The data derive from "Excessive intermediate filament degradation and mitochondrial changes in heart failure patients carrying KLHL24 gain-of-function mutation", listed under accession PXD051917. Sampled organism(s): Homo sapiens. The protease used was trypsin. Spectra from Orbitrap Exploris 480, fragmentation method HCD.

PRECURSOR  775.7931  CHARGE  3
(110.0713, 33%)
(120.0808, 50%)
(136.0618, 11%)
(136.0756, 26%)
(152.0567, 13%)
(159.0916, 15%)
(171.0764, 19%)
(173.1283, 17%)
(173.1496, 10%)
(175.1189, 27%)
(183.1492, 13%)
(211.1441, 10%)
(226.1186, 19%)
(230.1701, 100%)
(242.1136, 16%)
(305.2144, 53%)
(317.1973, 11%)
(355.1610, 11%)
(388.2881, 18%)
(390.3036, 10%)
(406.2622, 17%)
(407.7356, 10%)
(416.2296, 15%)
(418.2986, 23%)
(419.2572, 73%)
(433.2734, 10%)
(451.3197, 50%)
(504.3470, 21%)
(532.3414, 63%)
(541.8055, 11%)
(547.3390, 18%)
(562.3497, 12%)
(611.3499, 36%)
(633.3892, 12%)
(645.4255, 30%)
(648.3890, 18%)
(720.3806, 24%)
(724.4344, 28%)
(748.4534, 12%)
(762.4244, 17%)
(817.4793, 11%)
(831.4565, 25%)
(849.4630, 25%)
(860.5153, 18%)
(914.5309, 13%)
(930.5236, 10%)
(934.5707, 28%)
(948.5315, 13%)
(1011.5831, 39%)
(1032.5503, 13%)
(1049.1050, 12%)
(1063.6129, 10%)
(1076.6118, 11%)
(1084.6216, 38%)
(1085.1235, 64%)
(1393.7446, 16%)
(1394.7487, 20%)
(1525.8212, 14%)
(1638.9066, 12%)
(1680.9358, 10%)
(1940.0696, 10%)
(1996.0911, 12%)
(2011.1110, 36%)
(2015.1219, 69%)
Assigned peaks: y1 = 451.3197, y2 = 611.3499, y3 = 724.4344, y5 = 934.5707, y6 = 1063.6129, y12 = 1680.9358, b1 = 419.2572, b2 = 532.3414, b3 = 645.4255, b6 = 860.5153, a2 = 504.3470, imm. F = 120.0808, whole tag = 305.2144
Suggested sequence: [+304.2071]-NILGGTVFREPIIC[+57.0215]K[+304.2071], 99%
Formula: C93[13C]14H179N23[15N]4O27S
Theoretical neutral mass: 2324.3536 Da
Mass error: +1.7 ppm
Explained intensity: 31%
Source protein: Isocitrate dehydrogenase [NADP], mitochondrial (IDH2, P48735)
Protein positions: 141-155
Taxon: Homo sapiens
Residues the ladder does not order: G4-T6, V7-R9, P11-I12